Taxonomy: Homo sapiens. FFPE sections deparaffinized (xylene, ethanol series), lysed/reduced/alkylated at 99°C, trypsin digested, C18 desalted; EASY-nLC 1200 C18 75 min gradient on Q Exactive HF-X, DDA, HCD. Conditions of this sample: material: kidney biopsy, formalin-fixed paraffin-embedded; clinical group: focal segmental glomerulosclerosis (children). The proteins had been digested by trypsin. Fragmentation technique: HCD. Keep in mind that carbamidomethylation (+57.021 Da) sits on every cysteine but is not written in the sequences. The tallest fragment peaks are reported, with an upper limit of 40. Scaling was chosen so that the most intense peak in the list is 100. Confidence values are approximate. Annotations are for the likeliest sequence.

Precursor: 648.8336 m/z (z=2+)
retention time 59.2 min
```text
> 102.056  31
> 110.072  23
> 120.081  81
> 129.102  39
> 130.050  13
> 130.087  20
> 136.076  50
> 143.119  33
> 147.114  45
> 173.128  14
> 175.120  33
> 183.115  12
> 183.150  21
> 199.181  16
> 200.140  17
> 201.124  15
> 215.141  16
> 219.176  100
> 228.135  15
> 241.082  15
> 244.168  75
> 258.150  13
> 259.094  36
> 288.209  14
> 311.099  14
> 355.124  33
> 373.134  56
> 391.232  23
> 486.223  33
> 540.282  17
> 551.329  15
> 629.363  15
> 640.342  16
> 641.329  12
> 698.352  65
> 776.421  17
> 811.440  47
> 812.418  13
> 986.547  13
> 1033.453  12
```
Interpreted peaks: y1 +K = 147.114, y2 +P = 244.168, y3 +F = 391.232, y5 +SY = 641.329, y6 +G = 698.352, y7 +L = 811.440, b1 +(+27.99)-T = 130.050, b2 +E = 259.094, b3 +N = 373.134, b4 +L = 486.223, y1-H2O = 129.102, y1-NH3 = 130.087, b2-H2O = 241.082, b3-H2O = 355.124, a1 = 102.056, internal-NL-CO = 200.140, internal-NL = 228.135, imm F = 120.081, imm Y = 136.076
Best match: (+27.99)-TENLLGSYFPK
Assignment confidence: 0.90
Error: +9.9 ppm | Intensity explained: 61% | Cleavages seen: 9 of 10 | Protein: Proteasome activator complex subunit 1 (PSME1, Q06323) | Protein positions: 25-35 | Organism: Homo sapiens | Precursor neutral mass: 1295.653 Da | Residues whose order the peaks leave open: S7-Y8